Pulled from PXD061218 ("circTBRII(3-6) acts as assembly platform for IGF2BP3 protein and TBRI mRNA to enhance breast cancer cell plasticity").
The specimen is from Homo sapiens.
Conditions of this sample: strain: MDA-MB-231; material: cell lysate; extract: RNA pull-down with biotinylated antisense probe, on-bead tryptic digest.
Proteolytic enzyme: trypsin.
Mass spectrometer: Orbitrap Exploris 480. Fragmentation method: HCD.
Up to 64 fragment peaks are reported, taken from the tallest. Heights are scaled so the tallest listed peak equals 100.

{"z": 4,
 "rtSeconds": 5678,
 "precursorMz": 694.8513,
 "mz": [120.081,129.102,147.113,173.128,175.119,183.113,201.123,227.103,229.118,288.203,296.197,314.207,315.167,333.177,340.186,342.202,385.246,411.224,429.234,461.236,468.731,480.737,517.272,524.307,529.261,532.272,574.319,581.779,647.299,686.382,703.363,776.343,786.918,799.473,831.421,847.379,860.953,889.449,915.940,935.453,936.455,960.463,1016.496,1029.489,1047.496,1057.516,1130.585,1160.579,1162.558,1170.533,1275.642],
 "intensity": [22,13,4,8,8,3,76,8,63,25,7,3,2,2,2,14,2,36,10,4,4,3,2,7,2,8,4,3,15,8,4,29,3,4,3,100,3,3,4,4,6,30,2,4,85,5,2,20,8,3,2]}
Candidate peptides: {"IKGVSSNLFFVEHNFPEQEIQEGK": "very high, 99%"}
Formula: C126H190N32O39; Calculated mass: 2775.3868 Da; Share of listed intensity explained: 17%; Backbone bonds with an ion: 12 of 23; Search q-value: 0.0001; Species: Homo sapiens; Precursor neutral mass: 2775.376 Da
Peaks accounted for:
960.463 y8
120.081 imm. F
129.102 y1-H2O
686.382 b7
1057.516 y9
147.113 y1
703.363 y6
915.940 y15++
574.319 y5
461.236 y4
799.473 b8
786.918 b14++
480.737 y8++
831.421 y7
333.177 y3
529.261 y9++
315.167 y3-H2O